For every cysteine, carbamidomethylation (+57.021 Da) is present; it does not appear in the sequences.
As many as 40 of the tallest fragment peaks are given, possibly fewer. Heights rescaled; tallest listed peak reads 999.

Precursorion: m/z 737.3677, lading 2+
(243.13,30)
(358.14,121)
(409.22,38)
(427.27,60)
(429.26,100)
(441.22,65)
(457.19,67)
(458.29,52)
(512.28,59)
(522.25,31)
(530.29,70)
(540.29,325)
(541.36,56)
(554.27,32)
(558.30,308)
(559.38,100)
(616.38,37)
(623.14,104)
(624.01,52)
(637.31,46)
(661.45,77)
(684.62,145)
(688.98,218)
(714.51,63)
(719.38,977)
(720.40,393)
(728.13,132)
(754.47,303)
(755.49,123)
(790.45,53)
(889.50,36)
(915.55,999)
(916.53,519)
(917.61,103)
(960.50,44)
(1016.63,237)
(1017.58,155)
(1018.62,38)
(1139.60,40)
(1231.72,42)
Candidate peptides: no peptide assigned
Precursor neutral mass: 1472.721 Da

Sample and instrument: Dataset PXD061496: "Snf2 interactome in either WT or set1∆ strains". The sample was taken from Saccharomyces cerevisiae. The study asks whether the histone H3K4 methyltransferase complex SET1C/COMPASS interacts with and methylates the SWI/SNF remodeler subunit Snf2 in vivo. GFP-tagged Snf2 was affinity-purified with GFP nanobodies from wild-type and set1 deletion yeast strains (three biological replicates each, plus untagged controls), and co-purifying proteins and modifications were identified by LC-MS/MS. Conditions of this sample: material: Snf2-GFP affinity purification; extract: GFP nanobody pull-down, in-gel trypsin digest. Enzyme: trypsin. The spectra were recorded on Orbitrap Fusion. Fragment m/z values are accurate only to about 0.5.